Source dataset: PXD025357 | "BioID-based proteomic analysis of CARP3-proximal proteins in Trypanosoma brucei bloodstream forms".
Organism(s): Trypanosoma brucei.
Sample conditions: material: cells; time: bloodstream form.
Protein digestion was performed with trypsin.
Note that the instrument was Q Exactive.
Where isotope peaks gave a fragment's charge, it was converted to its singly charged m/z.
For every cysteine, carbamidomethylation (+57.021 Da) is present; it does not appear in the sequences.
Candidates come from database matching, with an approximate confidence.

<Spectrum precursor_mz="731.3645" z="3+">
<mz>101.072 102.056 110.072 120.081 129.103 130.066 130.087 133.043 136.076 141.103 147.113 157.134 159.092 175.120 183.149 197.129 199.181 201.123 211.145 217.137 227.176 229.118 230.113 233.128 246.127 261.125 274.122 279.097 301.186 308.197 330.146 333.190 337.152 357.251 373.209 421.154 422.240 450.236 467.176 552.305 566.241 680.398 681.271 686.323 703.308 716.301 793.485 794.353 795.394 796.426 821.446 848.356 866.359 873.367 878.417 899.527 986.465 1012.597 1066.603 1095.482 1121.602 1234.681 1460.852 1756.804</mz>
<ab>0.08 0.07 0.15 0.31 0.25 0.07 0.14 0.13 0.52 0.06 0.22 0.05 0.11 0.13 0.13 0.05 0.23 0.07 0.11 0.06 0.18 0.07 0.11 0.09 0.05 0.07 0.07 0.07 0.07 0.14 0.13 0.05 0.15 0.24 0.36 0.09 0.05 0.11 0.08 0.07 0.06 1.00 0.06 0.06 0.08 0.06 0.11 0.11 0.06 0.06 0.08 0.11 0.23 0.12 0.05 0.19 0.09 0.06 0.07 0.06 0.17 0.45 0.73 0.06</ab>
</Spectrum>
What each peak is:
| m/z | ion |
|---|---|
| 147.11 | y1+ |
| 373.21 | y3+ |
| 680.40 | y6+ |
| 793.49 | y7+ |
| 1066.60 | y9+ |
| 230.11 | b2+ |
| 703.31 | b6+ |
| 129.10 | y1-H2O+ |
| 130.09 | y1-NH3+ |
| 130.07 | y2-NH3++ |
| 848.36 | b7-H2O+ |
| 308.20 | internal-IPP |
| 421.15 | internal-PYC |
| 101.07 | immonium Q |
| 102.06 | immonium E |
| 133.04 | immonium C(cam) |
| 136.08 | immonium Y |
Proposed sequence: TQLCEAYPYCIIPPIPEK (confidence 90%)
Elemental formula: C100H154N22O29S2
Calculated monoisotopic mass: 2191.0693 Da
Intensity explained: 38%
Cleavages seen: 7 of 17
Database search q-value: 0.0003
Order not fixed by the main ion series: T1-Q2, L3-A6, Y7-Y9, C10-I11, P13-I15, P16-E17